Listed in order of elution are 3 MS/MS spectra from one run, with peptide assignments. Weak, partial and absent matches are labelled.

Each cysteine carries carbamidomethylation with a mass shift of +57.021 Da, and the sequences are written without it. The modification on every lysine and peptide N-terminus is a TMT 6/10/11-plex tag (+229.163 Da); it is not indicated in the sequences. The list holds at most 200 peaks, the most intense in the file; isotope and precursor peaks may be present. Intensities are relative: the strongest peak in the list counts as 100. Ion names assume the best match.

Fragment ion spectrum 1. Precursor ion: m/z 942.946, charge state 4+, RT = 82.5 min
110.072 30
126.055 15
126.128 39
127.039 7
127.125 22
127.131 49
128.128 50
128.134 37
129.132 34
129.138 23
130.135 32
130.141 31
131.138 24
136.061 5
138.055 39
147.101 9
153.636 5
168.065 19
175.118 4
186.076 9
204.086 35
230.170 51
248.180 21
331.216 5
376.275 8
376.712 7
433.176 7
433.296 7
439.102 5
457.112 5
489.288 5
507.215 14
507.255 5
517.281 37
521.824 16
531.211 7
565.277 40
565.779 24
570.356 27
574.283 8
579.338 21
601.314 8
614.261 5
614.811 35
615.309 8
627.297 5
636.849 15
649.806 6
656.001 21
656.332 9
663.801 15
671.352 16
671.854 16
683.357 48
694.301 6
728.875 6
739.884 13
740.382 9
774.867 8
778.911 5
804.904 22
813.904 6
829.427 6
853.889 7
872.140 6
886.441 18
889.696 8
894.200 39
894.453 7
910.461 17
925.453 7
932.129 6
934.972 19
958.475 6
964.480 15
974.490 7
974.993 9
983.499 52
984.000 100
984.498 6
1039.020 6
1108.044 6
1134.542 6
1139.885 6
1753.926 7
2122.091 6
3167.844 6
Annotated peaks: 376.275 y1, 433.296 y2, 570.356 y3, 521.824 y5^2, 579.338 y6^2, 636.849 y7^2, 331.216 b1, 517.281 b3, 614.261 b9^2, 663.801 b10^2, 728.875 y9-H3PO4^2, 886.441 y12-H3PO4^2, 934.972 y13-H3PO4^2, 983.499 y14-H3PO4^2, 683.357 b5-H3PO4, 565.277 b9-H3PO4^2, 614.811 b10-H3PO4^2, 671.352 b11-H3PO4^2, 739.884 b12-H3PO4^2, 489.288 a3, 110.072 immonium H, 230.170 cleaved tag, 126.128 reporter, 127.125 reporter, 127.131 reporter, 128.128 reporter, 128.134 reporter, 129.132 reporter, 129.138 reporter, 130.135 reporter, 130.141 reporter, 131.138 reporter, 565.779 b9-H3PO4^2+i, 615.309 b10-H3PO4^2+i, 671.854 b11-H3PO4^2+i, 740.382 b12-H3PO4^2+i, 984.000 y14-H3PO4^2+i, 984.498 y14-H3PO4^2+2i
Peptide matches:
- TGEPS(ph)PPHDVLHEPPDTVS(ph)DDDKDHGK, probability 85%
- TGEPS(ph)PPHDVLHEPPDT(ph)VSDDDKDHGK, probability 10%
Same sequence; the site is what is uncertain.
Formula: C147[13C]12H247N38[15N]3O60P2 | Calculated monoisotopic mass: 3767.7326 Da | Source protein: RalA-binding protein 1 (Ralbp1, Q62172) | Residues the ladder does not order: G2-E3, P4-D9, L11-D20, K23-D24

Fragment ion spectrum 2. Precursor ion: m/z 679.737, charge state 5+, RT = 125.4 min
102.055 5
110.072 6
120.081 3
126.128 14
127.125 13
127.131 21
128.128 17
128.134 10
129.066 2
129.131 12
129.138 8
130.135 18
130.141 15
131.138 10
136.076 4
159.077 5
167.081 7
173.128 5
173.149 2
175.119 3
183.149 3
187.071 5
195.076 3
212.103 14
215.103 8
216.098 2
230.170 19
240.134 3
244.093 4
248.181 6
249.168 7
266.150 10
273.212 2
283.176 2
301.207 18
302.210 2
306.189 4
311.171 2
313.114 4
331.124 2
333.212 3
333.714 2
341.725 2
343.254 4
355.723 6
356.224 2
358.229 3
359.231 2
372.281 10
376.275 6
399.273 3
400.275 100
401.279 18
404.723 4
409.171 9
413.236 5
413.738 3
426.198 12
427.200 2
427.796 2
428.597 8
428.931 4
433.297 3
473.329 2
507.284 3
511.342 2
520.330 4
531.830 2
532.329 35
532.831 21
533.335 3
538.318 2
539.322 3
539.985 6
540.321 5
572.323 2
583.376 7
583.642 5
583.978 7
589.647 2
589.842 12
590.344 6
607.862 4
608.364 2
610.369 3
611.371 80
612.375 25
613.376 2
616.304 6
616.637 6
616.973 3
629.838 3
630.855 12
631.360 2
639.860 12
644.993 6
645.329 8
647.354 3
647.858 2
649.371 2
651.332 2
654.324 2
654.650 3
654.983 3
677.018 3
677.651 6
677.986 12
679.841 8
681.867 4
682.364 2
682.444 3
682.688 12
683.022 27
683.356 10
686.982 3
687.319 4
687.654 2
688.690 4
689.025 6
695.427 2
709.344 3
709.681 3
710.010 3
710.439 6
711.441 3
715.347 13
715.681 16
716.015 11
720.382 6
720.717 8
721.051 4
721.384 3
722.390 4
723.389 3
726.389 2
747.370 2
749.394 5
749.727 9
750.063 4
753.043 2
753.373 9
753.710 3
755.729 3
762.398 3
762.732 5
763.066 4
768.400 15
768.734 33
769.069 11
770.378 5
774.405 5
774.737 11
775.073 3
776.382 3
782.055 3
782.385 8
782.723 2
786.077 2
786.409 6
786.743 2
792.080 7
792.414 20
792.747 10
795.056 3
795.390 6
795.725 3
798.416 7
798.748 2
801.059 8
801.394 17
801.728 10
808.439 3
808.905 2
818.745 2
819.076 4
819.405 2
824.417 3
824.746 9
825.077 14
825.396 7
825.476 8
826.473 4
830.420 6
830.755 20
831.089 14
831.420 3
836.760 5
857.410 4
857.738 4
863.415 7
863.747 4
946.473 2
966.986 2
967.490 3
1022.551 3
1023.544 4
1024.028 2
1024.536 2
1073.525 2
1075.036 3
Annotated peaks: 376.275 y1, 433.297 y2, 520.330 y3, 649.371 y4, 532.329 y6^2, 589.842 y7^2, 647.354 y8^2, 808.905 y10^2, 616.304 y12^3, 654.650 y13^3, 301.207 b1, 400.275 b2, 611.371 b4, 710.439 b5, 631.360 y4-H2O, 681.867 y9-H3PO4^2, 808.439 b6-NH3, 1022.551 b9-H3PO4, 273.212 a1, 372.281 a2, 583.376 a4, 682.444 a5, 244.093 internal DAG, 311.171 internal VPN, 426.198 internal PNVD, 102.055 immonium E, 230.170 cleaved tag, 126.128 reporter, 127.125 reporter, 127.131 reporter, 128.128 reporter, 128.134 reporter, 129.131 reporter, 129.138 reporter, 130.135 reporter, 130.141 reporter, 131.138 reporter, 302.210 b1+i, 401.279 b2+i, 427.200 internal PNVD+i, 532.831 y6^2+i, 533.335 y6^2+2i, 590.344 y7^2+i, 612.375 b4+i, 613.376 b4+2i, 616.637 y12^3+i, 616.973 y12^3+2i, 647.858 y8^2+i, 654.983 y13^3+i, 682.364 y9-H3PO4^2+i, 711.441 b5+i
Peptide matches:
- AVPNVDAGS(ph)IISDTERS(ph)DDGKESGK, probability 40%
- AVPNVDAGSIIS(ph)DTERS(ph)DDGKESGK, probability 25%
- AVPNVDAGSIISDT(ph)ERS(ph)DDGKESGK, probability 15%
- AVPNVDAGS(ph)IIS(ph)DTERSDDGKESGK, probability 10%
Same sequence; the site is what is uncertain.
Source protein: Neurobeachin (Nbea, Q9EPN1)

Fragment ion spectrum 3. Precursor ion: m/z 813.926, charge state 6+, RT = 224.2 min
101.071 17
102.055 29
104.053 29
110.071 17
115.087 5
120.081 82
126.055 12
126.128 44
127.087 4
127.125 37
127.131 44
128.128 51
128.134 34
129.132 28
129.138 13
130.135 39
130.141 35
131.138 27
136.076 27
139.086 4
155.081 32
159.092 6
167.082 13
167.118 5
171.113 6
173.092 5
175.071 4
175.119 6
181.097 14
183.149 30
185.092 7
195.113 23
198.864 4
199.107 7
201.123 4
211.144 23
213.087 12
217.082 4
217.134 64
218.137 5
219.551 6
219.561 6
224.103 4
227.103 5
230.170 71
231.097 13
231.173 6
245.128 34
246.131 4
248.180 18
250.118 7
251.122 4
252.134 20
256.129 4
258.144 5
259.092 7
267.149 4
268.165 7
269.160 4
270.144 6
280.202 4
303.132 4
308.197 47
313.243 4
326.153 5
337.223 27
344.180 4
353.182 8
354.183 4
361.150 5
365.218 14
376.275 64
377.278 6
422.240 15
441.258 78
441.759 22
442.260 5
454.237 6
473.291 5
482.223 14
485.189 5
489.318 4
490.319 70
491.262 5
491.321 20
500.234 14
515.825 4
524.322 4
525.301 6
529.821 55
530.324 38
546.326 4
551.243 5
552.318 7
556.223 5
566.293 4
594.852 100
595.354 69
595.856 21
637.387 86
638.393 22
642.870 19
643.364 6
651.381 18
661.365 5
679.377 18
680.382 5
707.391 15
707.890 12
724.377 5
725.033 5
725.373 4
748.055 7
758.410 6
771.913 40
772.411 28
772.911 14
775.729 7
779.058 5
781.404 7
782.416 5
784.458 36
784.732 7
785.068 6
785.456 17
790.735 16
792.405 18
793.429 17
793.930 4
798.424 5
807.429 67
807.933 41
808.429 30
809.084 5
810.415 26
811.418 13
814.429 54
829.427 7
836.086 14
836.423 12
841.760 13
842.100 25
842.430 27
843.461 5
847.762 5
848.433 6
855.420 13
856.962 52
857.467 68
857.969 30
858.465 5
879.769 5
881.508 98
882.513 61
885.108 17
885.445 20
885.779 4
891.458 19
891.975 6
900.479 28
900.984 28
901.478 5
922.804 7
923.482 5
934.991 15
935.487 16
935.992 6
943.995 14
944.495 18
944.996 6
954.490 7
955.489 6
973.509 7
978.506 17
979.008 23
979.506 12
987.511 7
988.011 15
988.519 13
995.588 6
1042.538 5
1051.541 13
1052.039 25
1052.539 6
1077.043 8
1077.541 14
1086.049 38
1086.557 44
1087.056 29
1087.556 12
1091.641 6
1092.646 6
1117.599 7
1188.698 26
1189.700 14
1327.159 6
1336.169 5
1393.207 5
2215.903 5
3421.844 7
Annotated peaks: 376.275 y1, 490.319 y2, 637.387 y3, 784.458 y4, 881.508 y5, 441.258 y5^2, 1091.641 y7, 546.326 y7^2, 1188.698 y8, 594.852 y8^2, 529.821 b5^2, 642.870 b7^2, 707.391 b8^2, 771.913 b9^2, 807.429 b10^2, 856.962 b11^2, 900.479 b12^2, 943.995 b13^2, 987.511 b14^2, 1051.541 b15^2, 473.291 y2-NH3, 798.424 b10-H2O^2, 891.975 b12-NH3^2, 934.991 b13-H2O^2, 978.506 b14-H2O^2, 979.008 b14-NH3^2, 1042.538 b15-H2O^2, 1086.049 b16-H3PO4^2, 127.087 internal PG-CO, 155.081 internal PG, 167.118 internal PP-CO, 171.113 internal AV, 173.092 internal TA, 175.071 internal SS, 181.097 internal PT-H2O, 183.149 internal IP-CO, 195.113 internal PP, 199.107 internal PT, 211.144 internal IP, 213.087 internal TE-H2O, 217.134 internal PF-CO, 227.103 internal PE, 231.097 internal TE, 245.128 internal PF, 252.134 internal PGP, 258.144 internal AVS, 259.092 internal EE, 268.165 internal IPG, 270.144 internal PTA, 303.132 internal SSQ, 308.197 internal PPL, 326.153 internal MPP, 344.180 internal TEI, 365.218 internal IPGP, 422.240 internal PGPLG, 485.189 internal PEEE, 500.234 internal PTATE, 525.301 internal PLGSGL, 552.318 internal PPLPF, 556.223 internal PEEEA, 101.071 immonium Q, 102.055 immonium E, 104.053 immonium M, 120.081 immonium F, 230.170 cleaved tag, 126.128 reporter, 127.125 reporter, 127.131 reporter, 128.128 reporter, 128.134 reporter, 129.132 reporter, 129.138 reporter, 130.135 reporter, 130.141 reporter, 131.138 reporter, 218.137 internal PF-CO+i, 231.173 cleaved tag+i, 246.131 internal PF+i, 377.278 y1+i, 441.759 y5^2+i, 442.260 y5^2+2i, 491.321 y2+i, 530.324 b5^2+i, 595.354 y8^2+i, 595.856 y8^2+2i, 638.393 y3+i, 707.890 b8^2+i, 772.411 b9^2+i, 772.911 b9^2+2i, 785.456 y4+i, 807.933 b10^2+i, 808.429 b10^2+2i, 857.467 b11^2+i, 857.969 b11^2+2i, 858.465 b11^2+3i, 882.513 y5+i, 900.984 b12^2+i, 901.478 b12^2+2i, 935.487 b13-H2O^2+i, 935.992 b13-H2O^2+2i, 944.495 b13^2+i, 944.996 b13^2+2i, 979.506 b14-NH3^2+i, 988.011 b14^2+i, 988.519 b14^2+2i, 1052.039 b15^2+i, 1052.539 b15^2+2i, 1086.557 b16-H3PO4^2+i, 1087.056 b16-H3PO4^2+2i, 1087.556 b16-H3PO4^2+3i, 1092.646 y7+i, 1189.700 y8+i
Peptide matches:
- SQQQKPEEEAVSSSQS(ph)PTATEIPGPLGSGLMPPLPFFNK, probability 75%

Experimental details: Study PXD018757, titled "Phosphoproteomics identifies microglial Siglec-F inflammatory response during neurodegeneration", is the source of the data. The sample originates from Mus musculus. Proteolytic enzyme: trypsin. Dissociation method: HCD.